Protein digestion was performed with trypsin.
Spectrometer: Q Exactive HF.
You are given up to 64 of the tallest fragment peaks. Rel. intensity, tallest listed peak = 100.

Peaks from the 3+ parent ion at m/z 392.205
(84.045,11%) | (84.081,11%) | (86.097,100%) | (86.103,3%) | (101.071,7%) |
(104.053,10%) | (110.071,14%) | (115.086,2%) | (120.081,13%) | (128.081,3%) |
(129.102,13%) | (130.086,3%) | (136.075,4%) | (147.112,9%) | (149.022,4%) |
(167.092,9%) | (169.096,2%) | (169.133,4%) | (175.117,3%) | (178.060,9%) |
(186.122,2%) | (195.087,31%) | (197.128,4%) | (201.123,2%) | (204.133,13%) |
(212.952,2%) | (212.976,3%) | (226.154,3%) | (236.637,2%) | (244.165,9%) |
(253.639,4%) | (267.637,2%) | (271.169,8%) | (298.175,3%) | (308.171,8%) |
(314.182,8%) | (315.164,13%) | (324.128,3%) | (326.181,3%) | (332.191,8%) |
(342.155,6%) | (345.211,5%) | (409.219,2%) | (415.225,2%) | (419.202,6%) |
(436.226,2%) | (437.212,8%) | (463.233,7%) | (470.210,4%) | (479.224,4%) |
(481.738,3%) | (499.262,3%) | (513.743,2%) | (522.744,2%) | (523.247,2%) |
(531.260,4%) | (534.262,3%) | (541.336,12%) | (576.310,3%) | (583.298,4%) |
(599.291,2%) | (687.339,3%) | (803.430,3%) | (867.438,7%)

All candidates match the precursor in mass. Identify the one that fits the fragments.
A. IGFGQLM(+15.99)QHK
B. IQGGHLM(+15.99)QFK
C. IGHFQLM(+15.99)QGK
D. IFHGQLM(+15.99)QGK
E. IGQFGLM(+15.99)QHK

IGHFQLM(+15.99)QGK, listed as C.

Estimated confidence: confident, 99%
Peaks accounted for: 84.045 Imm-Q-NH3, 84.081 Imm-K-NH3, 86.097 Imm-L/I, 101.071 Imm-Q, 104.053 Imm-M, 110.071 Imm-H, 120.081 Imm-F, 129.102 y(1)-H2O, 130.086 y(1)-NH3, 147.112 y(1), 167.092 GH-CO internal, 186.122 y(2)-H2O, 195.087 GH internal, 204.133 y(2), 308.171 b(3), 314.182 y(3)-H2O, 315.164 y(3)-NH3, 332.191 y(3), 342.155 GHF internal, 415.225 y(4)-CH4SO, 470.210 GHFQ internal, 479.224 y(4), 499.262 y(9)-CH4SO²⁺, 522.744 y(9)-NH3²⁺, 523.247 y(9)-NH3²⁺ isotope, 531.260 y(9)²⁺, 583.298 b(5), 867.438 y(7)